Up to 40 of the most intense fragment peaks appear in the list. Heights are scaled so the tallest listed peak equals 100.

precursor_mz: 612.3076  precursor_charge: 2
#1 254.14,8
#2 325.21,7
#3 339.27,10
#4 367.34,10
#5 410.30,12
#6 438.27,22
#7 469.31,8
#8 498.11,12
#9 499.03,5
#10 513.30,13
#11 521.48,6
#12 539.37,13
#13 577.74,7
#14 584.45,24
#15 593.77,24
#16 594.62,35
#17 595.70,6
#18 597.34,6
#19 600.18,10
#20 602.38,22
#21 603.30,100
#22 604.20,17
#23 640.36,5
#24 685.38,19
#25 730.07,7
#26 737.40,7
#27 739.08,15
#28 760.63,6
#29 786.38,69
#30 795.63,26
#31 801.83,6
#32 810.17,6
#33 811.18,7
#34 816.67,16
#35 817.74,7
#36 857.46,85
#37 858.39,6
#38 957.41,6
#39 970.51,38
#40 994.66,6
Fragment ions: 603.30: precursor-H2O^2+, 857.46: y7, 786.38: y6, 970.51: y8, 584.45: y4, 438.27: b5, 685.38: y5, 539.37: b6, 410.30: a5, 339.27: a4, 367.34: b4, 469.31: y3, 254.14: b3, 737.40: b8-H2O, 858.39: y7 isotope, 521.48: b6-H2O, 640.36: b7
Best hit: GPVIATTDYMR
Est. probability: 99%
Lower-ranked matches: none close
Mods: none; Chemical formula: C53H86N14O17S; Precursor error: -0.8 ppm; Matched intensity: 62%; Backbone bonds with an ion: 6 of 10; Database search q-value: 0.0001

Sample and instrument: Organisms in this study: Bathymodiolus thermophilus and Bathymodiolus azoricus. Conditions of this sample: material: gill tissue. Digestion: trypsin. Low-resolution MS/MS; allow 0.5 m/z on fragment masses.